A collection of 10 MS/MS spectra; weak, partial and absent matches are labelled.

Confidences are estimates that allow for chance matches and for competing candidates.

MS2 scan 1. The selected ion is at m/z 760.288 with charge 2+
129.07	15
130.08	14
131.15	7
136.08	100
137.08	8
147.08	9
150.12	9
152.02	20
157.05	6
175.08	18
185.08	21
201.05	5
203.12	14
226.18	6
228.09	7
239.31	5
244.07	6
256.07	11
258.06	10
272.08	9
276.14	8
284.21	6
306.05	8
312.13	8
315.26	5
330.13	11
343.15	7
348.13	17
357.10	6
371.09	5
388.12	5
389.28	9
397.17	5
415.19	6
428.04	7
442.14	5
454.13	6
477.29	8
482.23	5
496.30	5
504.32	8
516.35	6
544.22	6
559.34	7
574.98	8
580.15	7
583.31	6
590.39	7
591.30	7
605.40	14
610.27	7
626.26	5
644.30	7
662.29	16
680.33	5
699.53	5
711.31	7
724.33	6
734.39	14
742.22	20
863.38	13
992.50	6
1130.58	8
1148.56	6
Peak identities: 147.08 = y(1) +K; 276.14 = y(2) +E; 389.28 = y(3) +L; 504.32 = y(4) +D; 605.40 = y(5) +T; 734.39 = y(6) +E; 863.38 = y(7) +E; 992.50 = y(8) +E; 203.12 = b(2) +DS; 129.07 = y(1)-18; 1148.56 = y(10)-98; 574.98 = y(10)-98^2; 610.27 = y(11)-98^2; 185.08 = b(2)-18; 256.07 = b(3)-18; 343.15 = b(4)-18; 559.34 = b(6)-98; 175.08 = a(2)
Likeliest peptide: DSASS(ph)EEETDLEK
Reliability: 50%
Alternatives: DSAS(ph)SEEETDLEK - 45%
Species: Mus musculus
Measured neutral mass: 1518.561 Da

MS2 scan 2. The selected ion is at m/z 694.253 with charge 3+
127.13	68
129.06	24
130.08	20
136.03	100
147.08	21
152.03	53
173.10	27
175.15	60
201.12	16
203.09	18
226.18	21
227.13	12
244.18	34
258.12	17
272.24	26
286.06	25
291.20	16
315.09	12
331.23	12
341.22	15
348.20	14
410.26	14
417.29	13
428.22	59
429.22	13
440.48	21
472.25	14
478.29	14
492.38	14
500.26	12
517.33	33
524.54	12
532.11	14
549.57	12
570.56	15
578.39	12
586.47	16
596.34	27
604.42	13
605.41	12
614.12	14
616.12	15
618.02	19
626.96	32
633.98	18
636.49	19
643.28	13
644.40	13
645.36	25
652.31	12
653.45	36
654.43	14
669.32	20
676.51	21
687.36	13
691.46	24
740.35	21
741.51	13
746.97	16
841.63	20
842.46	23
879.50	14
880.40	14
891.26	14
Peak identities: 147.08 = y(1) +K; 244.18 = y(2) +P; 331.23 = y(3) +S; 428.22 = y(4) +P; 653.45 = y(6) +PK; 626.96 = y(17)^3; 203.09 = b(2) +AM; 129.06 = y(1)-18; 226.18 = y(2)-18; 410.26 = y(4)-18; 175.15 = a(2); 740.35 = y(7) or y(14)-98^2; 429.22 = y(4) isotope; 654.43 = y(6) isotope
Likeliest peptide: AMGDEDS(ph)GDS(ph)DTSPKPSPK
Reliability: 75%
Alternatives: AMGDEDS(ph)GDSDTS(ph)PKPSPK - 5%; AMGDEDS(ph)GDSDT(ph)SPKPSPK - 5%; AMGDEDSGDS(ph)DT(ph)SPKPSPK - 5%
Species: Mus musculus
Measured neutral mass: 2079.737 Da

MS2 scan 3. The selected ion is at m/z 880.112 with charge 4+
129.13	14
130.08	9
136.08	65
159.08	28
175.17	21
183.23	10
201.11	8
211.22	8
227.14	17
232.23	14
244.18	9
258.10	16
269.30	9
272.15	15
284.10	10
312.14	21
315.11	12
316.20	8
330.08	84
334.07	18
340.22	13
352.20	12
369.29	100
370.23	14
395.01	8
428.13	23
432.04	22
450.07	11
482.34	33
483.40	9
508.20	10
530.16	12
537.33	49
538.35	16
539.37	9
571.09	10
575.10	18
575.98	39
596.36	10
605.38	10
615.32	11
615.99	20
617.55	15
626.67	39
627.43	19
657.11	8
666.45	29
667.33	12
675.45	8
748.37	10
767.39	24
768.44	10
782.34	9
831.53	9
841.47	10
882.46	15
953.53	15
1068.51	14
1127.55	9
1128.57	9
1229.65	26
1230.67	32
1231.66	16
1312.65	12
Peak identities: no ion series assigned
Likeliest peptide: no reliable match
Measured neutral mass: 3516.419 Da

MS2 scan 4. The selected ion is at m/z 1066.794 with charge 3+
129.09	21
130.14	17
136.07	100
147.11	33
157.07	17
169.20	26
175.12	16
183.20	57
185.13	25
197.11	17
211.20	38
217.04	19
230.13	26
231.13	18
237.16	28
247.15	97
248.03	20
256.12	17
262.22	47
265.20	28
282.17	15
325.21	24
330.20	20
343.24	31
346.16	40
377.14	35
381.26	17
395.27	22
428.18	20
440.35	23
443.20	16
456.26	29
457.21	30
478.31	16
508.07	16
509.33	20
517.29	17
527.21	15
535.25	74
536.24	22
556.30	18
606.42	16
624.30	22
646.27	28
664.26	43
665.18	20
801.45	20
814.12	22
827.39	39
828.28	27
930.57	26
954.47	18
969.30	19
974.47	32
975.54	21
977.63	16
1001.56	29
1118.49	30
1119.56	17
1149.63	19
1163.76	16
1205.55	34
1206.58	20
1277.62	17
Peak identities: no ion series assigned
Likeliest peptide: unidentified
Measured neutral mass: 3197.360 Da

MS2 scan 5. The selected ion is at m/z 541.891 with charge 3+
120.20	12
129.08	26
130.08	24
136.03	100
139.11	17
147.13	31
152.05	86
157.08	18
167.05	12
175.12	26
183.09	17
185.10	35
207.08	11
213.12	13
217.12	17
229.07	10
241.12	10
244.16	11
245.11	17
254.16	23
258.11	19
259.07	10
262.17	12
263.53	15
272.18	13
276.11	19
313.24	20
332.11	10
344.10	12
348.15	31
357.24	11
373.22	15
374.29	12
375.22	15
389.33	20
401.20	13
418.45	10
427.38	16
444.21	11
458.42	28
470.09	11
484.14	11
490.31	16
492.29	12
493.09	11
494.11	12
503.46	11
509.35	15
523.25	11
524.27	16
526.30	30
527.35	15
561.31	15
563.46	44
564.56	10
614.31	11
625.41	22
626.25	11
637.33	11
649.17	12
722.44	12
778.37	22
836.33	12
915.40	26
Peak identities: 147.13 = y(1) +K; 276.11 = y(2) +E; 649.17 = y(5) +EDE; 778.37 = y(6) +E; 915.40 = y(7) +H; 458.42 = y(7)^2; 563.46 = y(9)^2 +PI; 129.08 = y(1)-18; 167.05 = b(2)-98; 254.16 = b(3)-98; 401.20 = b(4)-98; 561.31 = b(10)-98^2; 509.35 = p-98^3; 120.20 = Imm-F
Likeliest peptide: S(ph)PSFPIHEEDEEK
Reliability: 60%
Alternatives: SPS(ph)FPIHEEDEEK - 40%
Species: Mus musculus
Measured neutral mass: 1622.651 Da

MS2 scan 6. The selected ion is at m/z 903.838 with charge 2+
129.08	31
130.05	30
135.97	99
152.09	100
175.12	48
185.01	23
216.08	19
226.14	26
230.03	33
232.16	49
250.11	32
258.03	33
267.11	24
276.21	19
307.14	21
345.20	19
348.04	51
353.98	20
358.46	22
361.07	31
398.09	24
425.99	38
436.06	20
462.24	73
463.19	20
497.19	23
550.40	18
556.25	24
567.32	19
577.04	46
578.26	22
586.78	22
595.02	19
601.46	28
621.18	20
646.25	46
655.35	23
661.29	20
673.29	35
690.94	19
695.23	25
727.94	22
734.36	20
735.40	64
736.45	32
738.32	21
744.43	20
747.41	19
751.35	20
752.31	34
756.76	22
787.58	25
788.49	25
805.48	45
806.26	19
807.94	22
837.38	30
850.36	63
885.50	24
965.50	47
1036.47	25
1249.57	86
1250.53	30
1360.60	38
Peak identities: 232.16 = y(2) +GR; 361.07 = y(3) +E; 462.24 = y(4) +T; 735.40 = y(7) +TGD; 850.36 = y(8) +D; 425.99 = y(8)^2; 965.50 = y(9) +D; 1036.47 = y(10) +A; 1249.57 = y(13)-98; 185.01 = b(2)-18; 673.29 = b(7)-98; 744.43 = b(8)-98; 175.12 = y(1) or a(2); 463.19 = y(4) isotope; 736.45 = y(7) isotope; 1250.53 = y(13)-98 isotope
Likeliest peptide: TTQEGS(ph)SADDTGDTEGR
Reliability: 25%
Alternatives: TTQEGSS(ph)ADDTGDTEGR - 25%; TT(ph)QEGSSADDTGDTEGR - 25%; T(ph)TQEGSSADDTGDTEGR - 25%
Species: Mus musculus
Measured neutral mass: 1805.661 Da

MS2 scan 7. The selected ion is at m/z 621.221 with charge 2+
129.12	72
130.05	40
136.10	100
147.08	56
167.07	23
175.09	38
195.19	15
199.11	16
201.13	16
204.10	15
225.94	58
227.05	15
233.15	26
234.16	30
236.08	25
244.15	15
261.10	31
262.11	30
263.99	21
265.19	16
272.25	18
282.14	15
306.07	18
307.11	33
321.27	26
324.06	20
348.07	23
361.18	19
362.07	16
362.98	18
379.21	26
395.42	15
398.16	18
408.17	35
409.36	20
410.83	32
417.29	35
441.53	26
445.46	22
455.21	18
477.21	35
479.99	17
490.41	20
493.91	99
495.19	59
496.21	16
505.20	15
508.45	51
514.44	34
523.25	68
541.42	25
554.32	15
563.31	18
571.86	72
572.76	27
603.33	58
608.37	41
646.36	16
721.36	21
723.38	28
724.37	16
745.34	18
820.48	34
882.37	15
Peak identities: 147.08 = y(1) +K; 234.16 = y(2) +S; 321.27 = y(3) +S; 408.17 = y(4) +S; 495.19 = y(5) +S; 608.37 = y(6) +L; 723.38 = y(7) +D; 820.48 = y(8) +P; 410.83 = y(8)^2; 129.12 = y(1)-18; 324.06 = b(3)-98; 496.21 = y(5) isotope; 724.37 = y(7) isotope
Likeliest peptide: SS(ph)S(ph)PDLSSSSK
Reliability: 50%
Alternatives: S(ph)SS(ph)PDLSSSSK - 35%; S(ph)S(ph)SPDLSSSSK - 10%
Species: Mus musculus
Measured neutral mass: 1240.427 Da

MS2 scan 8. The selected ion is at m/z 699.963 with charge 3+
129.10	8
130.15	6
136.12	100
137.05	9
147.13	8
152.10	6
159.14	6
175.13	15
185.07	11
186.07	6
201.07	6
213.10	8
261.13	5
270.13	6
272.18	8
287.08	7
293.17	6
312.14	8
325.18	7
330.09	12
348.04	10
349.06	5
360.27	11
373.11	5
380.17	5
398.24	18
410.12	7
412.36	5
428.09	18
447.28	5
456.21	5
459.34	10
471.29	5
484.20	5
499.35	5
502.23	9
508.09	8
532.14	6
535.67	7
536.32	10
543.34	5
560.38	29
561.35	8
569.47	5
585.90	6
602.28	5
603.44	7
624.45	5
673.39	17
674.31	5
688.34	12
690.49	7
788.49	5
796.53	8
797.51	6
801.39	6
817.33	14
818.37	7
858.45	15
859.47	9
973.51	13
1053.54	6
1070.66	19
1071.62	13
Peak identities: 175.13 = y(1) +R; 152.10 = y(2)^2 +Q; 360.27 = y(3) +G; 459.34 = y(4) +V; 560.38 = y(5) +T; 673.39 = y(6) +I; 801.39 = y(7) +Q; 858.45 = y(8) +G; 973.51 = y(9) +D; 1070.66 = y(10) +P; 543.34 = y(5)-17; 1053.54 = y(10)-17; 185.07 = b(2)-18; 272.18 = b(3)-98; 502.23 = b(5)-98; 688.34 = b(6)-98; 817.33 = b(7)-98; 159.14 = Imm-W; 561.35 = y(5) isotope; 674.31 = y(6) isotope; 818.37 = b(7)-98 isotope; 859.47 = y(8) isotope; 1071.62 = y(10) isotope
Likeliest peptide: DSS(ph)DDWEIPDGQITVGQR
Reliability: 50%
Alternatives: DS(ph)SDDWEIPDGQITVGQR - 45%
Species: Mus musculus
Measured neutral mass: 2096.867 Da

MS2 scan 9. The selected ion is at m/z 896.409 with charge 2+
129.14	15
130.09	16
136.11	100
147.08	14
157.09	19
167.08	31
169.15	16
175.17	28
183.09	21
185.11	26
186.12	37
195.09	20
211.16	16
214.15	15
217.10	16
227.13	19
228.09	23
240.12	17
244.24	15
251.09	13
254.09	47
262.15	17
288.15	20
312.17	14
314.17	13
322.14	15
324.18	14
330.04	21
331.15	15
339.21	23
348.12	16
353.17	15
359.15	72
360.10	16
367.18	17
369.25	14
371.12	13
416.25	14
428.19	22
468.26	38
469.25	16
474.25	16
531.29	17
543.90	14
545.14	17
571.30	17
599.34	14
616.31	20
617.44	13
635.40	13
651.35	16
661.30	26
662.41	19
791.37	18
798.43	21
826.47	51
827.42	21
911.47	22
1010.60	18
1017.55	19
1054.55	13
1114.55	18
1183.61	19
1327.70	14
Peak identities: 147.08 = y(1) +K; 262.15 = y(2) +D; 359.15 = y(3) +P; 474.25 = y(4) +D; 545.14 = y(5) +A; 616.31 = y(6) +A; 826.47 = y(8) +PL; 1054.55 = y(10) +DL; 1183.61 = y(11) +E; 1327.70 = y(13) +GS; 185.11 = b(2) +SP; 129.14 = y(1)-18; 130.09 = y(1)-17; 167.08 = b(2)-18; 254.09 = b(3)-98; 367.18 = b(4)-98; 157.09 = a(2); 324.18 = a(3); 360.10 = y(3) isotope; 827.42 = y(8) isotope
Likeliest peptide: SPS(ph)LGSEDLPLAADPDK
Reliability: 55%
Alternatives: S(ph)PSLGSEDLPLAADPDK - 40%
Species: Mus musculus
Measured neutral mass: 1790.803 Da

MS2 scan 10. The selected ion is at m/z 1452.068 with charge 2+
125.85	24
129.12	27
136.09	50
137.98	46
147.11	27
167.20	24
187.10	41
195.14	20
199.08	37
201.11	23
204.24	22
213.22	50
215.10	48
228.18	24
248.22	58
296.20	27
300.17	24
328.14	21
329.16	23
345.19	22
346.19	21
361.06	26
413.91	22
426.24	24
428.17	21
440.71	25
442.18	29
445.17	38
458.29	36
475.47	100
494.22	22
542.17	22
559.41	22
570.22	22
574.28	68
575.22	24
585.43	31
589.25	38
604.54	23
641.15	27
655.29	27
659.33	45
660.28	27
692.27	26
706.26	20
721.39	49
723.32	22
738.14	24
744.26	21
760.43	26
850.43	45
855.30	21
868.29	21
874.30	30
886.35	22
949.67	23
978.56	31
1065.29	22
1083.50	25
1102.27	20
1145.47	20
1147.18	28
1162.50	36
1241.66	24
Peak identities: 147.11 = y(1) +K; 248.22 = y(2) +T; 475.47 = y(4) +NI; 574.28 = y(5) +V; 721.39 = y(6) +F; 850.43 = y(7) +E; 978.56 = y(8) +Q; 1162.50 = y(10) +PS; 215.10 = b(2) +DV; 346.19 = b(3) +M; 129.12 = y(1)-18; 458.29 = y(4)-17; 1147.18 = y(20)-98^2; 328.14 = b(3)-18; 659.33 = b(6)-98; 874.30 = b(8)-98; 187.10 = a(2); 575.22 = y(5) isotope
Likeliest peptide: DVMS(ph)DETNNEETES(ph)PSQEFVNITK
Reliability: 35%
Alternatives: DVMSDET(ph)NNEETES(ph)PSQEFVNITK - 30%; DVMSDETNNEET(ph)ES(ph)PSQEFVNITK - 10%; DVMS(ph)DETNNEET(ph)ESPSQEFVNITK - 10%
Species: Mus musculus
Measured neutral mass: 2902.121 Da

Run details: The material is from Mus musculus. Measurements were performed with Orbitrap Fusion Lumos as the instrument. Low-resolution MS/MS; allow 0.5 m/z on fragment masses.